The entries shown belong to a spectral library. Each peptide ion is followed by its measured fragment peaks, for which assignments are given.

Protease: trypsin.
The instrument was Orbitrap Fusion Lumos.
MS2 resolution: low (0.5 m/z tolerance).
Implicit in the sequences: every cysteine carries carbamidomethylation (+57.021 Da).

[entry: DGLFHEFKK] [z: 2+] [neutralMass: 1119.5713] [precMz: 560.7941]
              MZ    abundance [%]            label
          110.14               34       immonium H
          120.09               31       immonium F
          129.12              100           y1-H2O
          130.16               50
          133.10               10
          143.08               29
          147.12               64               y1
          173.09               16               b2
          228.24               11
          246.15               61
          257.17               15           y2-H2O
          258.16               21     a3 or y2-NH3
          267.16               23         y4-H2O^2
          274.15               13
          275.19               26               y2
          285.23               18
          286.11               49               b3
          344.81               24             y5^2
          396.17               11
          409.35               17         y6-H2O^2
          414.23               56
          418.29               36             y6^2
          422.32               34               y3
          474.81               13             y7^2
          503.26               48             y8^2
          533.12               26
          542.29               44
          551.54               54  precursor-H2O^2
          570.19               32               b5
          670.35               10           y5-H2O
          671.21               16
          688.40               71               y5
          689.30               27           y5 M+1
          699.25               52               b6
          731.06               13
          818.44                9           y6-NH3
          829.35               10
          835.42               82               y6
          846.36               27               b7
          847.38               83
Chance of being right: 99%

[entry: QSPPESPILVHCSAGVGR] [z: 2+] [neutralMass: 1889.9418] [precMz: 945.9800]
              MZ    abundance [%]            label
          175.18                5               y1
          183.15                5
          188.15                8               a2
          195.20               14
          198.13                6           b2-H2O
          210.86                5
          227.10                8
          278.08                8
          295.10                8           b3-H2O
          296.14               16           b3-NH3
          314.15                9           y3-NH3
          324.18               31
          342.22                5
          383.31                9
          388.32                7               y4
          411.18               25
          422.23                6
          423.30                7
          528.42                7
          546.31                9               y6
          593.27                9            b11^2
          609.27                6           b6-NH3
          621.23               10
          633.50               15            y12^2
          676.72                8            y13^2
          706.41               21               y7
          732.35                5        y14-H2O^2
          734.39                9
          771.80                5
          780.76                5
          789.86               35            y15^2
          829.54                5        y16-H2O^2
          833.47                8
          838.41              100            y16^2
          839.33                6
          843.35               47               y8
          937.39                9
          942.44               19               y9
         1265.57                8              y12
         1578.86                8              y15
Chance of being right: 99%